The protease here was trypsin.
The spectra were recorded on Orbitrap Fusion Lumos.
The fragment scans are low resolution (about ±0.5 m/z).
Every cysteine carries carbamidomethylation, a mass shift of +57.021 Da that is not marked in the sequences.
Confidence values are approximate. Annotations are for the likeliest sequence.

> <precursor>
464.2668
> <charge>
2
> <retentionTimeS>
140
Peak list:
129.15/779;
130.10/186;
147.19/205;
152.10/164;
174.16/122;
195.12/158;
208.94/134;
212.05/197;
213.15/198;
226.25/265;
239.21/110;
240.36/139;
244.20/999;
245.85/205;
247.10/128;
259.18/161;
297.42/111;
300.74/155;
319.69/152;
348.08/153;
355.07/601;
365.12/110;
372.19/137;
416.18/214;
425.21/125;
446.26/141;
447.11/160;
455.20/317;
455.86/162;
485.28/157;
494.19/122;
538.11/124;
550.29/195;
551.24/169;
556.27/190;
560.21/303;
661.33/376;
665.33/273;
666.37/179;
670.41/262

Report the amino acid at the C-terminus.
Lysine (K)

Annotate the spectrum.
y1-H2O: 129.15
y1: 147.19
y2-H2O: 226.25
y2: 244.20
b3-NH3: 355.07
b3 or y3: 372.19
b4-H2O: 425.21
parent-H2O^2: 455.20
y4: 485.28
b5 or y5: 556.27
y6: 670.41

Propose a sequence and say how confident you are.
QENALKPK - 0.98